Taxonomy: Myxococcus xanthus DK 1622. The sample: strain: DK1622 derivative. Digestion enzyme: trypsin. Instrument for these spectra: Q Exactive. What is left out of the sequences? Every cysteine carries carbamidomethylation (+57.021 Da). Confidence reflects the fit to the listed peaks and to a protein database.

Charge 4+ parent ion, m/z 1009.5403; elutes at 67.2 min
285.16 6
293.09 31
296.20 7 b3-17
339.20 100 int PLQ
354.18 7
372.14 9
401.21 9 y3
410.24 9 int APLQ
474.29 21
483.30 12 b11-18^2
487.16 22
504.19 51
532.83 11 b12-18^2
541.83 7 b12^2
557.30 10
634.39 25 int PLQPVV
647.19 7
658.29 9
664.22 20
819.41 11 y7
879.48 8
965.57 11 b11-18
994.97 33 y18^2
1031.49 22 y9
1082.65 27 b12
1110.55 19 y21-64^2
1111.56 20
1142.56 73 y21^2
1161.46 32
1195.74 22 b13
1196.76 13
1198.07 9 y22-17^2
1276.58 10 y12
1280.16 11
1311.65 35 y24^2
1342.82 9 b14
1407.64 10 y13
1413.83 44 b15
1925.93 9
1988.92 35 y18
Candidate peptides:
- KLALVAAGATSVLFAPLQPVVPAYHLMGSTPDTM[Oxidation]GLPER, good
Precursor mass error: -1.3 ppm; Explained intensity: 66%; Bonds covered: 11 of 38; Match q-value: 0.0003; Measured neutral mass: 4034.132 Da